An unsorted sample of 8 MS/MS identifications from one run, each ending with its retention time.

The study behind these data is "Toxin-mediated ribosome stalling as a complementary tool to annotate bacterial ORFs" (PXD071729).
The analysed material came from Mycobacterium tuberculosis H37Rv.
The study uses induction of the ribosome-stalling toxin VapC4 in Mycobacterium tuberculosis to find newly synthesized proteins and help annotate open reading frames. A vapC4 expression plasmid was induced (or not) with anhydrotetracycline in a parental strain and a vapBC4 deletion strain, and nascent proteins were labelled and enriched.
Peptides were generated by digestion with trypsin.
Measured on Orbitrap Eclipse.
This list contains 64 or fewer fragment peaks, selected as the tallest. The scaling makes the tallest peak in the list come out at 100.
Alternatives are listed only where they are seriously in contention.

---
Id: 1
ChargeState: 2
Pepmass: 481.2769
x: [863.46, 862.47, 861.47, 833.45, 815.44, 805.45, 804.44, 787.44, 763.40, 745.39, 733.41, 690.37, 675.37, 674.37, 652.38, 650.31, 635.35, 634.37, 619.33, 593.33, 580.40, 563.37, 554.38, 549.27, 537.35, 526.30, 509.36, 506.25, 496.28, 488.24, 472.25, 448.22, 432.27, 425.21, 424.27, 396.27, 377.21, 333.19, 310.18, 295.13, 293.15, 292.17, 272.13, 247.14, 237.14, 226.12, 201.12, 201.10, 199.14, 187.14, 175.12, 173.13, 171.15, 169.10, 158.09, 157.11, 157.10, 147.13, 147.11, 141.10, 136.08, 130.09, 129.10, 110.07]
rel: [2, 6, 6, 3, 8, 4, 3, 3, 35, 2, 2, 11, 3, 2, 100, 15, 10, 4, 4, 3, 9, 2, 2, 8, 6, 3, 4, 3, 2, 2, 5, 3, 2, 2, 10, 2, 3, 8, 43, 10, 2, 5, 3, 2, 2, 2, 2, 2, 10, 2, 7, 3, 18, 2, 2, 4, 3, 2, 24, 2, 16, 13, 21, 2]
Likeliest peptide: RPAVIDYK
Confidence: 99%
Other candidates: none found
Fragment ions:
mz,ion
129.10,y1-H2O+
130.09,y1-NH3+
136.08,imm(Y)
141.10,internal PA-CO
147.11,y1+
169.10,internal PA
237.14,b2-NH3+
292.17,y2-H2O+
293.15,y2-NH3+
310.18,y2+
396.27,a4+
424.27,b4+
425.21,y3+
496.28,internal PAVID
509.36,a5+
537.35,b5+
634.37,b6-H2O+
635.35,b6-NH3+
652.38,b6+
787.44,y7-H2O+
805.45,y7+
815.44,b7+
Further peaks fit a co-eluting peptide: VVLTTDSAR (2+), giving y1+ 175.12, b2+ 199.14, y3+ 333.19, y4+ 448.22, y5+ 549.27, y6+ 650.31, y7+ 763.40, y8+ 862.47
Retention time: 37.9 min

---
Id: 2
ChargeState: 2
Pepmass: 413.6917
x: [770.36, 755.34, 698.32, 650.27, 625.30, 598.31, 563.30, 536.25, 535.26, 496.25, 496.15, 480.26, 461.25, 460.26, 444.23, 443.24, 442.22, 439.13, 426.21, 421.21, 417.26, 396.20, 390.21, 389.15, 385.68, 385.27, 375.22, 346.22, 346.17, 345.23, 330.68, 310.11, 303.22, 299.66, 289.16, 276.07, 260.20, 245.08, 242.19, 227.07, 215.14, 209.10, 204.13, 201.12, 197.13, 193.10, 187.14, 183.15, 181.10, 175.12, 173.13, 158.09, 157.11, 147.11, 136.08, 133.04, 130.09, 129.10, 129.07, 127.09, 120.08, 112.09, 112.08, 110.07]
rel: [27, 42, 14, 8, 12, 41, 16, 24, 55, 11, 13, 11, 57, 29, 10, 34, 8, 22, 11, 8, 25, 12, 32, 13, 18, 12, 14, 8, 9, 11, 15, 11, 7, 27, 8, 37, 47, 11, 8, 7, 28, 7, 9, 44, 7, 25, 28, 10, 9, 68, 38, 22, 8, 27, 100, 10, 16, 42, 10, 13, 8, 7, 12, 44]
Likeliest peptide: AGYC[Carbamidomethyl]DLK
Confidence: 99%
Other candidates: none found
Fragment ions:
mz,ion
129.07,b2+
129.10,y1-H2O+
130.09,y1-NH3+
133.04,imm(C(cam))
136.08,imm(Y)
147.11,y1+
242.19,y2-H2O+
260.20,y2+
375.22,y3+
389.15,internal C[Carbamidomethyl]DL
439.13,internal YC[Carbamidomethyl]D
496.15,internal GYC[Carbamidomethyl]D
535.26,y4+
698.32,y5+
755.34,y6+
Further peaks fit a co-eluting peptide: LEDIGDHATGGR (3+), giving y1+ 175.12, y3+ 289.16, y4+ 390.21, y5+ 461.25, y6+ 598.31, y8+ 770.36
Retention time: 33.8 min

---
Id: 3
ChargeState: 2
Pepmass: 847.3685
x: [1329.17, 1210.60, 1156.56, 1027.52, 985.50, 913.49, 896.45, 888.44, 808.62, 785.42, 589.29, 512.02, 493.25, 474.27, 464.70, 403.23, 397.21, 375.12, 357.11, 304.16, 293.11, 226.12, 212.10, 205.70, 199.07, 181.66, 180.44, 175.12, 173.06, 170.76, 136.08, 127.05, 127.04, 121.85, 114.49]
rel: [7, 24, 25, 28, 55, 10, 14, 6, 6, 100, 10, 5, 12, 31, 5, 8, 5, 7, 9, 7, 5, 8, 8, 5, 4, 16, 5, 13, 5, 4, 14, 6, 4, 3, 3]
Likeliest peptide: GDSDYENQPVDAVER
Confidence: 99%
Other candidates: none found
Fragment ions:
mz,ion
136.08,imm(Y)
173.06,b2+
175.12,y1+
226.12,internal QP
293.11,internal YE
304.16,y2+
357.11,b4-H2O+
375.12,b4+
403.23,y3+
474.27,y4+
589.29,y5+
785.42,y7+
896.45,y8-NH3+
1027.52,y9+
1156.56,y10+
Retention time: 50.9 min

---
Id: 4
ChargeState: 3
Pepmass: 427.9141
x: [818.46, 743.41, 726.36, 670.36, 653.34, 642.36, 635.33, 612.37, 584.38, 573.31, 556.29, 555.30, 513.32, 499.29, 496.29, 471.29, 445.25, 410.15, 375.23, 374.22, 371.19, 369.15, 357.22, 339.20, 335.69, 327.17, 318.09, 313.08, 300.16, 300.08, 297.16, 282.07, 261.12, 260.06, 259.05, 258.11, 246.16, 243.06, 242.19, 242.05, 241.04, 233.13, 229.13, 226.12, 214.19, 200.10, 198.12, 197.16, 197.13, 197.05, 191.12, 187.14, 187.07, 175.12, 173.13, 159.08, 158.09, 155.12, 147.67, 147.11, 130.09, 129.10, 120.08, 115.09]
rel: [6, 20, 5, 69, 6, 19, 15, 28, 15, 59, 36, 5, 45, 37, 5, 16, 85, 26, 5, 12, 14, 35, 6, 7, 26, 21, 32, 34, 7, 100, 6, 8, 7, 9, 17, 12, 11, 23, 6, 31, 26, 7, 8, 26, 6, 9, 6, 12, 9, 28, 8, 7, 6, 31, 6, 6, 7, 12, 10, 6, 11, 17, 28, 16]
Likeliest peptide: KLDAALPQAQAR
Confidence: 99%
Other candidates: none found
Fragment ions:
mz,ion
158.09,y1-NH3+
175.12,y1+
214.19,a2+
229.13,y2-NH3+
242.19,b2+
246.16,y2+
258.11,internal DAA
297.16,internal PQA
300.16,internal LDA
327.17,y6-NH3++
335.69,y6++
339.20,b3-H2O+
357.22,b3+
371.19,internal LDAA
374.22,y3+
445.25,y4+
471.29,a5+
499.29,b5+
556.29,y5-NH3+
573.31,y5+
584.38,a6+
612.37,b6+
653.34,y6-NH3+
670.36,y6+
Retention time: 46.7 min

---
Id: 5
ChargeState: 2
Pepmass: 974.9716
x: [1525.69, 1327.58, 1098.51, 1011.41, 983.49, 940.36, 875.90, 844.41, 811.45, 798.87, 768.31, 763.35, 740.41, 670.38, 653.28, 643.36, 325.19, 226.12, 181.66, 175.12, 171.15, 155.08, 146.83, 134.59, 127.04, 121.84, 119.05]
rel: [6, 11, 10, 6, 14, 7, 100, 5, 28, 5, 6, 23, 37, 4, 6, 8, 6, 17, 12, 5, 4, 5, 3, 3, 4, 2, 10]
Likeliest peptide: VVPGAPTGGDDGDAPPGNSLR
Confidence: 99%
Other candidates: none found
Fragment ions:
mz,ion
155.08,internal PG
171.15,a2+
175.12,y1+
226.12,internal PGA
325.19,internal VPGA
643.36,y6+
740.41,y7+
763.35,y16++
798.87,y17++
811.45,y8+
875.90,y19++
983.49,y10+
1098.51,y11+
1327.58,y14+
1525.69,y16+
Retention time: 57.2 min

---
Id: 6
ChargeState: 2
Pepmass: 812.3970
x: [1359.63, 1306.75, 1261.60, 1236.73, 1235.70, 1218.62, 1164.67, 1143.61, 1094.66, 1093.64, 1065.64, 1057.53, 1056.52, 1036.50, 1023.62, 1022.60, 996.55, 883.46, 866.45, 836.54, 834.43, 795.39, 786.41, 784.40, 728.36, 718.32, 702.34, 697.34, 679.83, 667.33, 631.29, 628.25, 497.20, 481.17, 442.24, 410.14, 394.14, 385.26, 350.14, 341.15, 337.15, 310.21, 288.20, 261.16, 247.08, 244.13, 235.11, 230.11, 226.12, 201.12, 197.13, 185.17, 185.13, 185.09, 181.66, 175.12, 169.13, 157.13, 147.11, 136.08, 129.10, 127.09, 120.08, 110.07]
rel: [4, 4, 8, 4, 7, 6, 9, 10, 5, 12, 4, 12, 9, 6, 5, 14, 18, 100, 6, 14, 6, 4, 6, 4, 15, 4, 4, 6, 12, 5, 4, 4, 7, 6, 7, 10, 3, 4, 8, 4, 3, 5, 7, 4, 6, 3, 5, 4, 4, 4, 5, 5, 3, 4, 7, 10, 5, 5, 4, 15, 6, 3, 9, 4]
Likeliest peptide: MDYAFLPPEINSAR
Confidence: 99%
Other candidates: none found
Fragment ions:
mz,ion
120.08,imm(F)
136.08,imm(Y)
175.12,y1+
235.11,internal YA
247.08,b2+
261.16,internal FL
350.14,internal DYA
410.14,b3+
442.24,y8++
481.17,b4+
497.20,internal DYAF
628.25,b5+
786.41,y7+
883.46,y8+
996.55,y9+
1143.61,y10+
Retention time: 96.8 min

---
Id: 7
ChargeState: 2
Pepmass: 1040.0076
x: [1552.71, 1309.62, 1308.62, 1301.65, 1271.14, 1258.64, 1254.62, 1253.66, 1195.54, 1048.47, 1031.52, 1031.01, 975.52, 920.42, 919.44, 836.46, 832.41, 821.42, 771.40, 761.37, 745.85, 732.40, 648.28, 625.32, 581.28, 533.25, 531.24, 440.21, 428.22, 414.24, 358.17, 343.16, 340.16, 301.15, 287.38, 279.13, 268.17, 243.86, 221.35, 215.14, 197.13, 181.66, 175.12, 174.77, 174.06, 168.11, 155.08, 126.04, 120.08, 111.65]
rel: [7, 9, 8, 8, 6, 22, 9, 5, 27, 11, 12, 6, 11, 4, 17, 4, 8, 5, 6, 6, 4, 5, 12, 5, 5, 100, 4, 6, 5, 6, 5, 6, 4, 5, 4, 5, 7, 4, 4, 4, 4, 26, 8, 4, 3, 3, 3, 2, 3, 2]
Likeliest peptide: LTAQLDELFESALDPC[Carbamidomethyl]TR
Confidence: 99%
Other candidates: none found
Fragment ions:
mz,ion
120.08,imm(F)
175.12,y1+
197.13,b2-H2O+
215.14,b2+
268.17,b3-H2O+
301.15,internal TAQ
414.24,b4+
428.22,internal AQLD
533.25,y4+
625.32,b6-NH3+
648.28,y5+
761.37,y6+
771.40,b7+
832.41,y7+
919.44,y8+
1031.01,parent-H2O++
1031.52,parent-NH3++
1048.47,y9+
1195.54,y10+
1301.65,b12-NH3+
1308.62,y11+
1309.62,y11+ isotope
1552.71,y13+
Retention time: 113.0 min

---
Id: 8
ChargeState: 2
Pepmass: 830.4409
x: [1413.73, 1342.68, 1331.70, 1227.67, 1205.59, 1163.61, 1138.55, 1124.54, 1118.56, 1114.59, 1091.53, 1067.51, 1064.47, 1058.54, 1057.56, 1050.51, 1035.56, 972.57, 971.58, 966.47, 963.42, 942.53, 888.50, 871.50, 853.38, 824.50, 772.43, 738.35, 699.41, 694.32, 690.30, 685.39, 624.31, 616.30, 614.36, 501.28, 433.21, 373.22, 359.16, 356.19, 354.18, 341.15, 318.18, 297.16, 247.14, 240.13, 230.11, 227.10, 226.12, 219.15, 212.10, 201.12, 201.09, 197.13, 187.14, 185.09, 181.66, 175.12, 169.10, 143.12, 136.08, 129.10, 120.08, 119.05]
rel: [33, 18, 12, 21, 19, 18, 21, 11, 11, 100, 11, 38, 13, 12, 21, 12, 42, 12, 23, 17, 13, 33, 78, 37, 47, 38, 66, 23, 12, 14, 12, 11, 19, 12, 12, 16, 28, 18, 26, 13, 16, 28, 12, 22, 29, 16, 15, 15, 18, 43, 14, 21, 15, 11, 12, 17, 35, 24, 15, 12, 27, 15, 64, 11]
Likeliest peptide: FVADLGDAVSALGAPTR
Confidence: 99%
Other candidates: none found
Fragment ions:
mz,ion
120.08,imm(F)
175.12,y1+
219.15,a2+
226.12,internal GAP
247.14,b2+
318.18,b3+
356.19,y3-NH3+
373.22,y3+
433.21,b4+
501.28,y5+
614.36,y6+
685.39,y7+
772.43,y8+
871.50,y9+
942.53,y10+
1057.56,y11+
1114.59,y12+
1227.67,y13+
1342.68,y14+
1413.73,y15+
Retention time: 97.5 min